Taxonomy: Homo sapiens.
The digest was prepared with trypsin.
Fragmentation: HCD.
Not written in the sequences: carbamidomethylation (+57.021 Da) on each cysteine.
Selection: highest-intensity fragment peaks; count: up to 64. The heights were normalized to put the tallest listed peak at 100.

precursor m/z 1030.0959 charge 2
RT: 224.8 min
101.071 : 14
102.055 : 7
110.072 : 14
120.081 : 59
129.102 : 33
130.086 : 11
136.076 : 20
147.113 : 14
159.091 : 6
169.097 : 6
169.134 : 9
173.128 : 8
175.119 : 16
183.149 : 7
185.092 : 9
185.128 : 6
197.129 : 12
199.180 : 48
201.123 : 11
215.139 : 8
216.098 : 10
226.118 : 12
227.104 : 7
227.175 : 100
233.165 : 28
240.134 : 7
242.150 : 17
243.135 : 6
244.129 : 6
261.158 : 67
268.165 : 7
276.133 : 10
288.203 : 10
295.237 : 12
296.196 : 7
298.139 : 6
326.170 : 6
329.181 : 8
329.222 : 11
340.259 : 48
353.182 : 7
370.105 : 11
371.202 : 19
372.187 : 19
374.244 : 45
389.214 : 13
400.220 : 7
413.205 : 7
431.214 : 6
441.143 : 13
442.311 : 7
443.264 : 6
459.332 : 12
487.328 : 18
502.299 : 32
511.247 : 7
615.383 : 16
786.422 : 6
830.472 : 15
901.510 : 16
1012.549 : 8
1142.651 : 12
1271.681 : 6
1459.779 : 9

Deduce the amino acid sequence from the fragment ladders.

The precursor ion at m/z 1030.0959 carries charge 2+, so its neutral mass is 2058.177 Da.

Here is the y series, read from the C-terminus and starting from water plus a proton (19.018):
y1 147.113: +128.095 = K
y2 261.158: +114.045 = N
y3 389.214: +128.056 = Q
y4 502.299: +113.085 = L/I
y5 615.383: +113.084 = L/I
y7 830.472: +215.089 = a gap (could be N + T, or Q + S, in either order)
y8 901.510: +71.038 = A
y10 1142.651: +241.141 = a gap (could be L/I + Q, in either order)
y? 1459.779: +317.128 = a gap (could be M + W, in either order)
Whole peptide (MH+) minus the last y ion: 599.41 = an unread stretch

The b series is read from the N-terminus and starts from a proton (1.007):
b2 227.175: +226.168 = a gap consistent with L/I + L/I
b3 340.259: +113.084 = L/I
b4 487.328: +147.069 = F

Between the cleavages of b 487.328 and y 1459.779, by the precursor mass: 113.08 = L/I

Reading, N- to C-terminus: [226.168 Da]LFL[317.128 Da][241.141 Da]A[215.089 Da]LLQNK (unresolved stretches are given as masses). L = Leu or Ile.

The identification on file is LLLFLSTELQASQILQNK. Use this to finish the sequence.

LL accounts for the 226.168 gap (calc. 226.168).
STE accounts for the 317.128 gap (calc. 317.122).
LQ accounts for the 241.141 gap (calc. 241.143).
SQ accounts for the 215.089 gap (calc. 215.091).
Calculated mass 2058.172 Da; observed 2058.177 Da.

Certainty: 99%
Fragment annotation: Imm-Q 101.071 | Imm-E 102.055 | Imm-F 120.081 | y1-H2O 129.102 | y1-NH3 130.086 | y1 147.113 | LS-CO internal 173.128 | a2 199.180 | LS internal 201.123 | EL-CO internal 215.139 | SQ internal 216.098 | b2 227.175 | LQ internal 242.150 | EL internal 243.135 | y2-NH3 244.129 | y2 261.158 | SQI internal 329.181 | b3 340.259 | y3-H2O 371.202 | y3-NH3 372.187 | LLF internal 374.244 | y3 389.214 | LQAS internal 400.220 | LSTE internal 431.214 | a4 459.332 | b4 487.328 | y4 502.299 | y5 615.383 | y7 830.472 | y8 901.510 | y9-NH3 1012.549 | y10 1142.651 | y13 1459.779